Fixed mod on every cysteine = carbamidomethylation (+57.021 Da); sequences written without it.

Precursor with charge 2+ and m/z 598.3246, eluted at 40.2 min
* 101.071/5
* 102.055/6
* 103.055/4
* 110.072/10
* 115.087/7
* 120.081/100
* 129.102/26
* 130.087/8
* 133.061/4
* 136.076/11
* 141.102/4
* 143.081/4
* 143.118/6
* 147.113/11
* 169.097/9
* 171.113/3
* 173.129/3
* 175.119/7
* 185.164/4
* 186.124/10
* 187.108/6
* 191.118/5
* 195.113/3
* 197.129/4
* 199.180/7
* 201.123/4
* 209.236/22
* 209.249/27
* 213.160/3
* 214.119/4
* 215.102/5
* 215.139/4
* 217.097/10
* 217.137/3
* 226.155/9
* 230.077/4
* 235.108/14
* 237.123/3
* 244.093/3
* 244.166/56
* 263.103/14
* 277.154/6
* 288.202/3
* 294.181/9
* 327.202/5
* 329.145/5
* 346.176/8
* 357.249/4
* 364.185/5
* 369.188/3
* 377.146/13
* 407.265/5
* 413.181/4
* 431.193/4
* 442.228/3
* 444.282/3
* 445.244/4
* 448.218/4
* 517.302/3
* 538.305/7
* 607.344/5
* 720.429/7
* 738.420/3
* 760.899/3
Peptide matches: {"FDNVIYSIPK": "90%"}
Chemical formula: C57H86N12O16
Monoisotopic mass: 1194.6285 Da
Precursor mass error: +5.2 ppm
Cleavage: one end was not made by the enzyme
Residues the ladder does not order: F1-D2
Assigned peaks: 120.081 imm(F) | 129.102 y1-18 | 130.087 y1-17 | 136.076 imm(Y) | 147.113 y1 | 173.129 internal SI-28 | 185.164 internal VI-28 | 186.124 internal NV-28 | 201.123 internal SI | 213.160 internal VI | 214.119 internal NV | 226.155 y2-18 | 230.077 internal DN | 235.108 a2 | 244.166 y2 | 263.103 b2 | 277.154 internal IY | 327.202 internal NVI | 329.145 internal DNV | 346.176 internal IYS-18 | 357.249 y3 | 364.185 internal IYS | 377.146 b3 | 442.228 internal DNVI | 444.282 y4 | 607.344 y5 | 720.429 y6

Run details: The sample was taken from Macrostomum lignano. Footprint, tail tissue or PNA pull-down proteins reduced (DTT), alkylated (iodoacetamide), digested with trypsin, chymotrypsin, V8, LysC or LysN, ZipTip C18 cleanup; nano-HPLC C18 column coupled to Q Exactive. The sample: strain: DV1. The protease here was trypsin. These are HCD spectra acquired on Q Exactive.